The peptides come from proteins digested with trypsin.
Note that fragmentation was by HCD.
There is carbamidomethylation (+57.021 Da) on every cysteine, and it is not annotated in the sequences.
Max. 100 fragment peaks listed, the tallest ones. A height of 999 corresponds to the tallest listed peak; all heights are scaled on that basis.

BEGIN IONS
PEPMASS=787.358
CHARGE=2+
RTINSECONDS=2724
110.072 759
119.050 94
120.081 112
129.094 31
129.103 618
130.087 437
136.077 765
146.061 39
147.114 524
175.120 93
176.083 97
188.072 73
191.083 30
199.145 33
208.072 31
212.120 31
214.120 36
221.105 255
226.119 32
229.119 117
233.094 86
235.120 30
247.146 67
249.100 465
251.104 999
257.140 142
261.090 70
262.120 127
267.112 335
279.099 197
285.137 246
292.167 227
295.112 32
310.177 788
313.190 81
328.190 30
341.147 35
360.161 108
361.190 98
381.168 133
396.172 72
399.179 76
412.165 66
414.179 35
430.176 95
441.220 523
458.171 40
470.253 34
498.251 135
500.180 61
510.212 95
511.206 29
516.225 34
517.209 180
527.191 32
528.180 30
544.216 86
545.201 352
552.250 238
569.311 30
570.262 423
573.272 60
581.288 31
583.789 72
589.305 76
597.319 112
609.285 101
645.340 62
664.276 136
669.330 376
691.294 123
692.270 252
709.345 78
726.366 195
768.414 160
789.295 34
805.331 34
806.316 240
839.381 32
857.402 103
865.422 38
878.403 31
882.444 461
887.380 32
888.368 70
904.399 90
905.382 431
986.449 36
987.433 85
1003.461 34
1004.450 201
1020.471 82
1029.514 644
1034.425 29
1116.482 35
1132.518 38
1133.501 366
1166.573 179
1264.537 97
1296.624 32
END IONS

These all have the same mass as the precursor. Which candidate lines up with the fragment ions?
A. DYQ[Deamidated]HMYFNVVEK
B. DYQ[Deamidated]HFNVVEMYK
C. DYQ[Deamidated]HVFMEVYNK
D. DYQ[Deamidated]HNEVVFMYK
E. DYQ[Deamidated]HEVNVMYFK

Best fit: B

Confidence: 99%
Peak labels:
  147.11 y1
  310.18 y2
  441.22 y3
  570.26 y4
  669.33 y5
  882.44 y7
  1029.51 y8
  1166.57 y9
  583.79 y9++
  279.10 b2
  545.20 b4
  692.27 b5
  806.32 b6
  905.38 b7
  1004.45 b8
  1133.50 b9
  1264.54 b10
  129.10 y1-H2O
  130.09 y1-NH3
  292.17 y2-H2O
  552.25 y4-H2O
  865.42 y7-NH3
  261.09 b2-H2O
  527.19 b4-H2O
  528.18 b4-NH3
  789.30 b6-NH3
  887.38 b7-H2O
  986.45 b8-H2O
  987.43 b8-NH3
  251.10 a2
  517.21 a4
  664.28 a5
  199.15 int VV
  214.12 int NV
  229.12 int VE
  257.14 int HF-CO
  262.12 int FN
  267.11 int Q[Deamidated]H
  285.14 int HF
  295.11 int MY
  313.19 int NVV
  328.19 int VVE
  360.16 int VEM
  361.19 int FNV
  399.18 int HFN
  414.18 int Q[Deamidated]HF
  430.18 int YQ[Deamidated]H
  498.25 int HFNV
  110.07 immonium H
  120.08 immonium F
  136.08 immonium Y